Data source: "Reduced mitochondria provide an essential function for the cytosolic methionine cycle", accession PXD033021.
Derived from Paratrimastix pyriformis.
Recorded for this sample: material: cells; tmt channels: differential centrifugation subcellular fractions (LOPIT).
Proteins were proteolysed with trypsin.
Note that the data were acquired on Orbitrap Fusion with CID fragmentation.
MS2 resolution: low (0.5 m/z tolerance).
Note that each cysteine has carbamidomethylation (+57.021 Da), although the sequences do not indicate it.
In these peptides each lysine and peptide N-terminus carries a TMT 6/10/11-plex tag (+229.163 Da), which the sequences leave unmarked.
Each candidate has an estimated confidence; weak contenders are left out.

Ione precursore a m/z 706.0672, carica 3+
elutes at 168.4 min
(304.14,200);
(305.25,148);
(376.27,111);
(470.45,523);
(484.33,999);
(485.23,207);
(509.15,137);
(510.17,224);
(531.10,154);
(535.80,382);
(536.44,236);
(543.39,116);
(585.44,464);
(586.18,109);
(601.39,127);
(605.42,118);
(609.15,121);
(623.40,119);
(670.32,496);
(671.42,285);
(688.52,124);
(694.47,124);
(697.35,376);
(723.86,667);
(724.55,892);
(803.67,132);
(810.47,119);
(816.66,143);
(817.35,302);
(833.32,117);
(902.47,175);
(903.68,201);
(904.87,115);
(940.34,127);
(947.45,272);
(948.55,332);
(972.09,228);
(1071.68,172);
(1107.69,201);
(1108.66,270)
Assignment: SLLGPIEMVNYWPIVR (confidence 90%)
Mods: only the fixed ones; Molecular formula: C97[13C]4H159N22[15N]O24S; Bond coverage: 9 of 15; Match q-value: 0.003; Protein match: Uncharacterized protein (PAPYR_9311, A0ABQ8U8N2); Residues: 641-656; Protein's organism: Paratrimastix pyriformis; Measured neutral mass: 2115.180 Da; Cleavage: one end was not made by the enzyme; Stretches of unproven order: S1-L3, G4-P5, P13-R16
Ions assigned:
(304.14,200) = none;
(305.25,148) = none;
(376.27,111) = none;
(470.45,523) = b7^2+;
(484.33,999) = y4;
(485.23,207) = y4 M+1;
(509.15,137) = none;
(510.17,224) = none;
(531.10,154) = none;
(535.80,382) = b8^2+;
(536.44,236) = none;
(543.39,116) = b3;
(585.44,464) = b9^2+;
(586.18,109) = none;
(601.39,127) = none;
(605.42,118) = none;
(609.15,121) = none;
(623.40,119) = none;
(670.32,496) = y5;
(671.42,285) = y5 M+1;
(688.52,124) = none;
(694.47,124) = none;
(697.35,376) = b5;
(723.86,667) = b11^2+;
(724.55,892) = none;
(803.67,132) = none;
(810.47,119) = b6;
(816.66,143) = none;
(817.35,302) = b12^2+;
(833.32,117) = y6;
(902.47,175) = none;
(903.68,201) = none;
(904.87,115) = none;
(940.34,127) = none;
(947.45,272) = y7;
(948.55,332) = none;
(972.09,228) = none;
(1071.68,172) = none;
(1107.69,201) = none;
(1108.66,270) = none